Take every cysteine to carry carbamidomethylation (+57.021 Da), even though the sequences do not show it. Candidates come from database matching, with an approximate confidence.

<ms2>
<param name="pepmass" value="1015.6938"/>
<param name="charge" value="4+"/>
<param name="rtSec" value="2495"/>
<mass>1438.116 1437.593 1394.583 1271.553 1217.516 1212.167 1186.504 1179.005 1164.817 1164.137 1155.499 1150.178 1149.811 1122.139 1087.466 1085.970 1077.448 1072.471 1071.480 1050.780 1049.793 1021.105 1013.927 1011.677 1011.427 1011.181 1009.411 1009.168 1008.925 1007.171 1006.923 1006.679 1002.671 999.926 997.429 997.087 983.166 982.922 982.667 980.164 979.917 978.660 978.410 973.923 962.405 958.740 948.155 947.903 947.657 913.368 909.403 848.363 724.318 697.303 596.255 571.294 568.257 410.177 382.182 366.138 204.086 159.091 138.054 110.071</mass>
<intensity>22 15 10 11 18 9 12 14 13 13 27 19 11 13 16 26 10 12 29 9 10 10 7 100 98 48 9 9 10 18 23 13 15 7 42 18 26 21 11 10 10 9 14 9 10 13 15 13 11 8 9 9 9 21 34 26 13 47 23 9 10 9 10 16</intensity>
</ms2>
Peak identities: 571.294 [y(5)+] | 1071.480 [y(11)+] | 909.403 [y(18)++] | 973.923 [y(19)++] | 1085.970 [y(21)++] | 724.318 [y(21)+++] | 1179.005 [y(22)++] | 1271.553 [y(24)++] | 1049.793 [y(31)+++] | 1155.499 [y(34)+++] | 1217.516 [y(35)+++] | 410.177 [b(5)+] | 596.255 [b(6)+] | 697.303 [b(7)+] | 913.368 [b(9)+] | 1186.504 [b(12)+] | 1013.927 [b(20)++] | 1437.593 [b(28)++] | 958.740 [b(28)+++] | 997.087 [b(29)+++] | 1077.448 [b(32)+++] | 1008.925 [y(20)-NH3++] | 382.182 [a(5)+] | 568.257 [a(6)+] | 1011.181 [precursor-H2O++++] | 1011.427 [precursor-NH3++++] | 110.071 [Imm-H] | 159.091 [Imm-W] | 997.429 [b(29)+++ M+1] | 1011.677 [precursor-NH3++++ M+1]
What it could be: {"GSAGHWTSESSVSGSTGQWHSESGSFRPDSPGSGN[+0.9840]ARPNN": "moderate", "GSAGHWTSESSVSGSTGQWHSESGSFRPDSPGSGNARPNN[+0.9840]": "very weak", "GSAGHWTSESSVSGSTGQWHSESGSFRPDSPGSGNARPN[+0.9840]N": "very weak"}
Too few site-determining ions to place the modification firmly.
Source protein: Fibrinogen alpha chain (FGA, P02671); Position in protein: 368-407; Taxon: Homo sapiens; Precursor neutral mass: 4058.746 Da

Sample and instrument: Taxon: Homo sapiens. Sample conditions: material: ejaculated spermatozoa. Precursor fragmentation: HCD.